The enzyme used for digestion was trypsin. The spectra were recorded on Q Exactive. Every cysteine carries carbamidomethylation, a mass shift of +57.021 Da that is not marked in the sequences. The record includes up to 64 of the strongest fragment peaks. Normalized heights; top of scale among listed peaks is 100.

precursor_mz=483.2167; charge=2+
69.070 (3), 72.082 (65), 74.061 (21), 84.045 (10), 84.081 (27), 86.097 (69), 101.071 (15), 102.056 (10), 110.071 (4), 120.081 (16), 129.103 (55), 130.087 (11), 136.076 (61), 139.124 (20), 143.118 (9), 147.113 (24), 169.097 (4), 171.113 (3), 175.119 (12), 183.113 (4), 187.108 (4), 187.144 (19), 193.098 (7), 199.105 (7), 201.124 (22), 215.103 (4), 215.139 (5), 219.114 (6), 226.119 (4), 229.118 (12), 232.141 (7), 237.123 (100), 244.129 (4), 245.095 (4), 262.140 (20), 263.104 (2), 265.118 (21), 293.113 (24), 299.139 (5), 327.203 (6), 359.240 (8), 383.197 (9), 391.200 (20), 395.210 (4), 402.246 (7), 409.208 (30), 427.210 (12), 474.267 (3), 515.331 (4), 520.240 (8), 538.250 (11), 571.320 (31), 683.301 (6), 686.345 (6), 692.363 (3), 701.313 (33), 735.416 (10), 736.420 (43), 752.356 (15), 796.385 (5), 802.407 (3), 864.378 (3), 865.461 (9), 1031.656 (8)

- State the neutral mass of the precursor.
  First m/z − 1.00728, then × 2: 964.419 Da.

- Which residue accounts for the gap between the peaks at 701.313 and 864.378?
  Peak-to-peak difference 163.065; matches tyrosine (Y), residue mass 163.063.

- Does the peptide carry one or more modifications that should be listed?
  No.

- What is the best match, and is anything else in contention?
  TYYEFDK
Confidence: 99%

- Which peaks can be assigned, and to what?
  a1 74.06
imm E-H2O 84.05
imm K-NH3 84.08
imm E 102.06
imm F 120.08
y1-H2O 129.10
y1-NH3 130.09
imm Y 136.08
y1 147.11
a2 237.12
y2-H2O 244.13
y2 262.14
b2 265.12
y3-H2O 391.20
y3 409.21
y4-H2O 520.24
y4 538.25
y5-H2O 683.30
y5 701.31
y6 864.38
Looks chimeric with: IKIDYKDPDALR, 3+, precursor 482.94. Ions: y1 175.12, y3 359.24, y4 474.27, y5 571.32, y6 686.35